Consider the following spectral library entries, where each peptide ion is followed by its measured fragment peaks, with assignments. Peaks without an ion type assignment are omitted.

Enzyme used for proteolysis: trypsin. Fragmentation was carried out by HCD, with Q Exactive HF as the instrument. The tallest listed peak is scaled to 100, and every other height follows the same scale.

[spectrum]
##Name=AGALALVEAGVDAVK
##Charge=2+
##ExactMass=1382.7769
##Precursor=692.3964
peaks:
129.066 <11> (b2)
129.102 <23> (y1-H2O)
130.086 <28> (y1-NH3)
147.113 <29> (y1)
157.133 <16> (int AL-CO)
185.129 <16> (int AL)
200.103 <63> (b3)
242.150 <22> (int GAL)
246.182 <13> (y2)
256.165 <10> (int ALA)
285.192 <36> (a4)
313.186 <39> (b4)
317.218 <23> (y3)
343.161 <13> (int AGVD)
356.229 <34> (a5)
384.224 <62> (b5)
432.246 <23> (y4)
469.316 <22> (a6)
497.309 <16> (b6)
588.335 <32> (y6)
659.372 <44> (y7)
770.405 <11> (y8-H2O)
788.416 <63> (y8)
887.485 <100> (y9)
1000.566 <75> (y10)
1071.606 <63> (y11)
Certainty: 99%

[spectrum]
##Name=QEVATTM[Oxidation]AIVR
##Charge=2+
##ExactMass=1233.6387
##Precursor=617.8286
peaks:
158.093 <15> (y1-NH3)
175.119 <100> (y1)
230.114 <30> (a2)
240.098 <47> (b2-H2O)
241.080 <17> (b2-NH3)
258.109 <42> (b2)
274.188 <13> (y2)
339.166 <19> (b3-H2O)
340.150 <37> (b3-NH3)
357.175 <16> (b3)
410.205 <11> (b4-H2O)
458.311 <13> (y4)
605.348 <15> (y5)
608.823 <46> (precursor-H2O 2+)
642.397 <25> (y6-CH4SO)
706.397 <32> (y6)
743.441 <38> (y7-CH4SO)
807.445 <39> (y7)
814.482 <54> (y8-CH4SO)
878.477 <46> (y8)
913.550 <45> (y9-CH4SO)
977.548 <30> (y9)
Certainty: 99%

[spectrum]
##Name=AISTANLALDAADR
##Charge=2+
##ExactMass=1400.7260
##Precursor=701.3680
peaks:
157.133 <75> (a2)
175.119 <57> (y1)
185.128 <38> (b2)
254.152 <9> (b3-H2O)
299.173 <11> (int ANL)
355.197 <10> (b4-H2O)
432.219 <33> (y4)
541.261 <11> (b6-NH3)
547.246 <23> (y5)
660.333 <54> (y6)
731.368 <100> (y7)
844.450 <37> (y8)
958.493 <57> (y9)
1029.531 <36> (y10)
1130.572 <19> (y11)
1217.612 <57> (y12)
Certainty: 99%

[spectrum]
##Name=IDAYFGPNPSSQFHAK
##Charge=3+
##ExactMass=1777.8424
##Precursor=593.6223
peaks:
120.081 <67> (imm F)
129.102 <27> (y1-H2O)
130.086 <32> (y1-NH3)
136.076 <67> (imm Y)
147.113 <22> (y1)
201.123 <73> (a2)
218.150 <15> (y2)
229.118 <65> (b2)
269.125 <13> (int GPN)
300.155 <28> (b3)
350.136 <15> (int DAY)
355.208 <14> (y3)
451.231 <16> (y8 2+)
502.276 <12> (y4)
717.368 <18> (y6)
901.452 <100> (y8)
1112.539 <14> (y10)
1169.573 <20> (y11)
Certainty: 99%

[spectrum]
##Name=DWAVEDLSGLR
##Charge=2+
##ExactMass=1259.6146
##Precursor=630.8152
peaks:
143.118 <11> (int AV-CO)
158.092 <6> (y1-NH3)
159.092 <17> (imm W)
171.113 <8> (int AV)
175.118 <39> (y1)
201.124 <9> (int LS)
229.118 <9> (int VE)
274.119 <70> (a2)
284.103 <21> (b2-H2O)
288.203 <5> (y2)
302.113 <95> (b2)
345.226 <9> (y3)
373.150 <46> (b3)
432.256 <12> (y4)
472.222 <7> (b4)
545.339 <36> (y5)
622.301 <8> (precursor-NH3 2+)
660.369 <30> (y6)
771.401 <6> (y7-H2O)
789.409 <80> (y7)
888.477 <72> (y8)
959.514 <100> (y9)
Certainty: 99%